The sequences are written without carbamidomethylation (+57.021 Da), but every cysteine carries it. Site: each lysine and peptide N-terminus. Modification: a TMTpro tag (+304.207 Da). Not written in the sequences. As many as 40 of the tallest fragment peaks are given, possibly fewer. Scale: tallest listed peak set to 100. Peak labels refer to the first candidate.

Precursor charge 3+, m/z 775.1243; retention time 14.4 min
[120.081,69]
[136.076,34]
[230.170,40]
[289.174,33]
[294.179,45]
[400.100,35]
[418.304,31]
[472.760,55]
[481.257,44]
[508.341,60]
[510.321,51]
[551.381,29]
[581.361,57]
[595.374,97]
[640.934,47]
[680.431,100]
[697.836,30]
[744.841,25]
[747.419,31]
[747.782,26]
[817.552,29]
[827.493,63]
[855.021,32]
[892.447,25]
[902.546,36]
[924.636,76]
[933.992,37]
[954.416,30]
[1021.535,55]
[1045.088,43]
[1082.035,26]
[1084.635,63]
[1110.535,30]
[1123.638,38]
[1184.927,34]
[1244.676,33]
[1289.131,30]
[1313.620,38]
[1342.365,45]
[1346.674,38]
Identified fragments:
mz,ion
680.431,b3+
595.374,y3+
120.081,imm(F)
827.493,b4+
508.341,y2+
581.361,b2+
510.321,y7++
1123.638,b7-H2O+
136.076,imm(Y)
Top hit: YIVFVTNYPLTISGK
Certainty: 0.90
Other contenders: none close
Formula: C99[13C]14H177N19[15N]4O28
Calculated monoisotopic mass: 2322.3485 Da
Cleavages seen: 6 of 14
Protein match: Medium-chain acyl-CoA ligase ACSF2, mitochondrial (ACSF2, Q96CM8)
Location: 585-599
Species: Homo sapiens
Measured neutral mass: 2322.351 Da
Stretches of unproven order: Y1-I2, V5-Y8, P9-I12, G14-K15

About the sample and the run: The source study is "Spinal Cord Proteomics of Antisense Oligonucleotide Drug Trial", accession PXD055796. The specimen is from Homo sapiens. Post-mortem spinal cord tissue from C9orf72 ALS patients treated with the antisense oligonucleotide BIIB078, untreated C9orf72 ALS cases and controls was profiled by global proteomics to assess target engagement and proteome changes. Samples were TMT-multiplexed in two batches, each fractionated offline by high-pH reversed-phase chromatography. The sample: run type: fraction series; material: spinal cord tissue; extract: high-pH reversed-phase peptide fraction; fraction: 54. The peptides come from proteins digested with trypsin. Which instrument and fragmentation? Orbitrap Astral and HCD.